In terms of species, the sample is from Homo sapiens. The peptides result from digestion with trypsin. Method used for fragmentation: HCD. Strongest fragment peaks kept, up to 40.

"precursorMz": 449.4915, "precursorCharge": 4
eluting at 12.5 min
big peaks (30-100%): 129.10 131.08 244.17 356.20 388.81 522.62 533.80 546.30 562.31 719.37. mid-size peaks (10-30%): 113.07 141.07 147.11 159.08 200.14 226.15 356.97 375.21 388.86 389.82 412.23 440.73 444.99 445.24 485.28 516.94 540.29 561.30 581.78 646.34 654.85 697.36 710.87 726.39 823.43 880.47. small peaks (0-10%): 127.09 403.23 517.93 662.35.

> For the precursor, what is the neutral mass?
1793.937 Da; that is (m/z − 1.00728) times 4.

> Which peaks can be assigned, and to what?
147.11 (y1+), 244.17 (y2+), 485.28 (y9++), 533.80 (y10++), 356.20 (y10+++), 562.31 (y11++), 375.21 (y11+++), 654.85 (y13++), 719.37 (y14++), 522.62 (y15+++), 546.30 (y16+++), 159.08 (b2+), 517.93 (b16+++), 129.10 (y1-H2O+), 226.15 (y2-H2O+), 646.34 (y13-NH3++), 141.07 (b2-H2O+), 131.08 (a2+), 444.99 (precursor-H2O++++), 445.24 (precursor-NH3++++), 200.14 (int. AK)

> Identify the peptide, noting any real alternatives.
{"GTAKEGQGPGPKRGTEPK": "confident, 99%"}

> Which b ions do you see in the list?
b2 and b16.